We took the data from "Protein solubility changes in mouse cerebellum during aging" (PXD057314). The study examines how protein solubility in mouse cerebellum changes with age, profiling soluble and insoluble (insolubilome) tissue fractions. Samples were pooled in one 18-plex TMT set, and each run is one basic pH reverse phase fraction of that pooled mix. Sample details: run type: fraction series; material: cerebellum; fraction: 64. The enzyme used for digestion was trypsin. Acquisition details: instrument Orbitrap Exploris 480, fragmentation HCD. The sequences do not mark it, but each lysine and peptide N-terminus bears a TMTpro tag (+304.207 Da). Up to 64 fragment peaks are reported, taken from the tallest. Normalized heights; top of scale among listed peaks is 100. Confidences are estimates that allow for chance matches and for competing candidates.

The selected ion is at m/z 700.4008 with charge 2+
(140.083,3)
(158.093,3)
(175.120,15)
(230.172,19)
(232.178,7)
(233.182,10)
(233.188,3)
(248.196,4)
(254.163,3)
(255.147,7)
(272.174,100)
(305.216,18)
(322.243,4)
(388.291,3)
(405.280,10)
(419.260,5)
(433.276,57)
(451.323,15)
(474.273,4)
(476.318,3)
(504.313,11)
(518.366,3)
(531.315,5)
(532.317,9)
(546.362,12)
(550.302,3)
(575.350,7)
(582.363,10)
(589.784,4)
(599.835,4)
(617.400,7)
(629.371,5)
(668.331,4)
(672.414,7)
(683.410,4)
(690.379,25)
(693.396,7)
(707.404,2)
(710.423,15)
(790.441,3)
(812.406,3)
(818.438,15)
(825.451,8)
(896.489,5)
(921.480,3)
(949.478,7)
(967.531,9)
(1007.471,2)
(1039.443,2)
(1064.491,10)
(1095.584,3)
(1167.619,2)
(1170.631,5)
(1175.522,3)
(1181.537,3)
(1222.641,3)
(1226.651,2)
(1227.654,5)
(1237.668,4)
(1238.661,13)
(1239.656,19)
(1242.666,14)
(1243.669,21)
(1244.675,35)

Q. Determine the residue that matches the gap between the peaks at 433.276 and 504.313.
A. The observed gap, 71.037, agrees with the residue mass of alanine (A), 71.037.

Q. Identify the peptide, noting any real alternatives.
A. QAADQMK, probability 0.99

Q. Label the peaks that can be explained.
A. 305.216: intact tag, 405.280: a_1, 433.276: b_1, 451.323: y_1, 476.318: a_2, 504.313: b_2, 575.350: b_3, 582.363: y_2, 690.379: b_4, 693.396: y_3-NH3, 710.423: y_3, 790.441: a_5, 818.438: b_5, 825.451: y_4, 896.489: y_5, 921.480: a_6, 949.478: b_6, 967.531: y_6